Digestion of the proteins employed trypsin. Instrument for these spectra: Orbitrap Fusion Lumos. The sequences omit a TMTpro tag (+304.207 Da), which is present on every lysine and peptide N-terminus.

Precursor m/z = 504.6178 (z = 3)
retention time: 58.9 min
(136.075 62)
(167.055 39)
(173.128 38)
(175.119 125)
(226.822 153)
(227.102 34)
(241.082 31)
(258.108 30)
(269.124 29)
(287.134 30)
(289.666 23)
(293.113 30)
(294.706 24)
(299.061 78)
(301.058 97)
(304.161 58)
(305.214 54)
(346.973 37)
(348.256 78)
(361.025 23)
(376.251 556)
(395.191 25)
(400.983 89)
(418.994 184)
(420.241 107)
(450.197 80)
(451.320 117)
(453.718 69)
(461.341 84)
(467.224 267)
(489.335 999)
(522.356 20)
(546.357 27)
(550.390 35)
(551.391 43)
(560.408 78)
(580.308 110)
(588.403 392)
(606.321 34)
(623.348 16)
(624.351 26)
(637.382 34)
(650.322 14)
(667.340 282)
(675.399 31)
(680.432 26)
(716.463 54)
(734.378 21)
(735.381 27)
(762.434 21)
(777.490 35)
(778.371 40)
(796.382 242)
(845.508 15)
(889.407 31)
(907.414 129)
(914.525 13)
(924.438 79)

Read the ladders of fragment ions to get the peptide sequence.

The precursor ion (m/z 504.6178, charge 3+) has a neutral mass of 1510.832 Da.

With water plus a proton (19.018) as the starting point, the y ladder from the C-terminus reads:
y1 175.119: +156.101 = R
y2 304.161: +129.042 = E
y3 467.224: +163.063 = Y
y4 580.308: +113.084 = L/I
y5 667.340: +87.032 = S
y6 796.382: +129.042 = E
y7 924.438: +128.056 = Q
The gap from the last y ion to the whole peptide (MH+) is 587.40, which corresponds to a gap of unknown composition

b ladder as read from the N-terminus, with a proton (1.007) as the base:
b1 376.251: +375.244 = A with the terminal +304.21
b2 489.335: +113.084 = L/I
b3 588.403: +99.068 = V
b4 716.463: +128.060 = Q
b5 845.508: +129.045 = E

The assignment is ALVQESIYER, and calculation gives its mass as 1510.832 Da. Telling L from I takes more than these masses.

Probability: 99%
Fragment matches: 489.34: b2, 376.25: b1, 588.40: b3, 667.34: y5, 467.22: y3, 796.38: y6, 907.41: y7-17, 175.12: y1, 580.31: y4, 461.34: a2, 450.20: y3-17, 924.44: y7, 560.41: a3, 348.26: a1, 453.72: y7-18^2, 136.08: Y immonium, 304.16: y2, 716.46: b4, 305.21: whole tag, 778.37: y6-18, 293.11: int. YE, 287.13: y2-17, 258.11: int. QE, 845.51: b5, 914.53: b6-18